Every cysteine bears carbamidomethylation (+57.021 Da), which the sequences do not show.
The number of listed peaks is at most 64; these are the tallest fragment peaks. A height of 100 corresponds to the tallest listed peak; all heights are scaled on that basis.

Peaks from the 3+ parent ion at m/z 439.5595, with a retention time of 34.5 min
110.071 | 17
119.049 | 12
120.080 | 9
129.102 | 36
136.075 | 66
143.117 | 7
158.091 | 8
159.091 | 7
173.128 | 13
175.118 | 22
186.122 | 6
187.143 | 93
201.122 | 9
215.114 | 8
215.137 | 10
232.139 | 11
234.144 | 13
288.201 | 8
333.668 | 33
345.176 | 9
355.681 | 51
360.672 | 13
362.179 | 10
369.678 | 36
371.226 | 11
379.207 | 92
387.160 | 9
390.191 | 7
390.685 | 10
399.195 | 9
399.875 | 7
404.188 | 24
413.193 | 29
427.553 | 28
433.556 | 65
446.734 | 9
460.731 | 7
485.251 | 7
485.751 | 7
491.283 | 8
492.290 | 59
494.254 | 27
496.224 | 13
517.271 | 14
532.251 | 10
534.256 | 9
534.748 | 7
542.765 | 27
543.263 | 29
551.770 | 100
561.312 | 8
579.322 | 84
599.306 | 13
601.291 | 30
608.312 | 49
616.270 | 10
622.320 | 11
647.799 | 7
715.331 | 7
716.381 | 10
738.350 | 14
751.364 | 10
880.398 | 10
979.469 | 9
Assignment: TLDRDHSLFGR
Est. probability: 99%
Could also be: none close
Source protein: Protein Wnt-2 (WNT2, P09544)
Organism: Homo sapiens
Measured neutral mass: 1315.657 Da
Fragment assignments: y1 = 175.118 | y2 = 232.139 | y3 = 379.207 | y4 = 492.290 | y5 = 579.322 | y6 = 716.381 | y8(2+) = 494.254 | y9(2+) = 551.770 | y10(2+) = 608.312 | b2 = 215.137 | b5 = 601.291 | b6 = 738.350 | b6(2+) = 369.678 | b7(2+) = 413.193 | y1-17 = 158.091 | y2-17 = 215.114 | y3-17 = 362.179 | y5-18 = 561.312 | y8-18(2+) = 485.251 | y9-18(2+) = 542.765 | y10-18(2+) = 599.306 | b6-18(2+) = 360.672 | b7-18(2+) = 404.188 | b8-18(2+) = 460.731 | a2 = 187.143 | precursor-18(3+) = 433.556 | int. SL-28 = 173.128 | int. SL = 201.122 | int. DRD = 387.160 | int. RDHS = 496.224 | immonium H = 110.071 | immonium F = 120.080 | y8-18(2+) iso1 = 485.751 | y9-18(2+) iso1 = 543.263

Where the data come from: The biological source of the sample is Homo sapiens. Fragmented using HCD.